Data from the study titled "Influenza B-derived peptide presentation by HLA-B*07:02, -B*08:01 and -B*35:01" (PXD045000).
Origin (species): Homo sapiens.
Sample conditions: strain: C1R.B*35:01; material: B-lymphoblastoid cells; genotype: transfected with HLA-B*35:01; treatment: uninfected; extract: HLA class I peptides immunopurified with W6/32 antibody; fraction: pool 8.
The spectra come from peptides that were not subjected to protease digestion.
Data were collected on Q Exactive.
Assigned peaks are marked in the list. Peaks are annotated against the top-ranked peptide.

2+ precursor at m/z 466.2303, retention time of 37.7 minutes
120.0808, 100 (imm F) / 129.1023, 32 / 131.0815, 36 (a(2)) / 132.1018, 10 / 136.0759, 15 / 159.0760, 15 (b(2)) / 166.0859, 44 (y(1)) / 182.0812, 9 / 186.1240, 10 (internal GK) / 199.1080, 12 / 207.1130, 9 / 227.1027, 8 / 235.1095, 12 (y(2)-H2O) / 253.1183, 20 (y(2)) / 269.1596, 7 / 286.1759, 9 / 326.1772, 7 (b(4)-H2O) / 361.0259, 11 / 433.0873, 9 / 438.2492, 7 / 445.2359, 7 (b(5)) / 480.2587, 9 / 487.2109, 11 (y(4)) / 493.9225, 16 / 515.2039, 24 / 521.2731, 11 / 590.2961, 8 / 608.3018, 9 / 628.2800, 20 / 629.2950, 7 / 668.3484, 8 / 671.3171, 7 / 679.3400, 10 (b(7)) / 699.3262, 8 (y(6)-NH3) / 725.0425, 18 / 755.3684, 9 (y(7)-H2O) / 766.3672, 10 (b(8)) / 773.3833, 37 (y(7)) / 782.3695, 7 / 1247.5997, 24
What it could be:
1) SAGKTSFSF (confidence 98%)
Molecular formula: C42H62N10O14
Calculated monoisotopic mass: 930.4447 Da
Share of listed intensity explained: 52%
Bond coverage: 4 of 8
Species: Homo sapiens
Neutral mass: 930.446 Da
Residues the ladder does not order: S1-A2, G3-T5, S6-F7